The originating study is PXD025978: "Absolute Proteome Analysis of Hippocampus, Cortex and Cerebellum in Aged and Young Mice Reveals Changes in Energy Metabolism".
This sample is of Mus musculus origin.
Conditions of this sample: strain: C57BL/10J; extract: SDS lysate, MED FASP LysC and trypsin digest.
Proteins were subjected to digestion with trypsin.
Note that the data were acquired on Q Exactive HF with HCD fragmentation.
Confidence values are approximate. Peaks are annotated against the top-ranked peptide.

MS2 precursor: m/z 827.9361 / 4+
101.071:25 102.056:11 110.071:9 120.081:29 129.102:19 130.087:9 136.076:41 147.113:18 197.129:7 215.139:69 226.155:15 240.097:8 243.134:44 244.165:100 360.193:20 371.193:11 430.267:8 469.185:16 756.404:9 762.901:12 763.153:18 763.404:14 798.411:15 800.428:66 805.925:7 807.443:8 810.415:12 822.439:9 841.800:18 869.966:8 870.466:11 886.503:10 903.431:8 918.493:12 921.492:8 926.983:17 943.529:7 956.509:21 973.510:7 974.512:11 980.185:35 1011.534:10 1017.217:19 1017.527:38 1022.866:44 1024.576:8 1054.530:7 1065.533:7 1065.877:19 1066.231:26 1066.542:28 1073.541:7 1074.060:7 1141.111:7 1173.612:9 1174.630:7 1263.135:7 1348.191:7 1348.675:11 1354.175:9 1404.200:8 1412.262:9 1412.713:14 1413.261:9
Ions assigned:
y1 147.113
y2 244.165
y4 430.267
y8 921.492
y15++ 886.503
y17++ 1024.576
y21+++ 841.800
y23+++ 918.493
y24+++ 956.509
y25+++ 980.185
y26+++ 1022.866
y27+++ 1065.877
b2 243.134
b3 371.193
y1-H2O 129.102
y1-NH3 130.087
y2-H2O 226.155
a2 215.139
internal VP 197.129
Q immonium 101.071
E immonium 102.056
F immonium 120.081
Y immonium 136.076
First choice: LEQANDDARTFYIIEREPLINTYISVPK (90%)
Mass error: +1.9 ppm; Explained intensity: 52%; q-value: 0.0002; Protein match: Trafficking protein particle complex subunit 5 (Trappc5, Q9CQA1); Observed mass: 3307.715 Da; Residues the ladder does not order: A8-F11, Y12-I13, I14-I20, N21-I24, S25-V26